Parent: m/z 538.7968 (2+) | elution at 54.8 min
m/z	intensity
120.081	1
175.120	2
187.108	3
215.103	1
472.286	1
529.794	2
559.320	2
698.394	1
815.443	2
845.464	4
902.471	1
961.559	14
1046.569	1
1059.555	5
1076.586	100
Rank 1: DVFRSPLSR (very strong)
PTMs: none | Chemical formula: C47H77N15O14 | Calculated mass: 1075.5774 Da | Precursor mass error: +1.5 ppm | Intensity explained: 95% | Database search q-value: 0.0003 | Source protein: Sterol regulatory element-binding protein cleavage-activating protein (SCAP, Q12770) | Stretches of unproven order: F3-R4, P6-L7
Peak assignments: 120.081: imm F, 175.120: y(1), 187.108: a(2), 215.103: b(2), 472.286: y(4), 529.794: precursor-H2O 2+, 559.320: y(5), 698.394: y(6)-NH3, 815.443: b(7), 845.464: y(7)-NH3, 902.471: b(8), 961.559: y(8), 1076.586: precursor

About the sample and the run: The sample comes from Homo sapiens. Sample conditions: extract: MHC class I immunoprecipitated peptides. Prep note: protease digestion skipped. Spectrometer: orbitrap.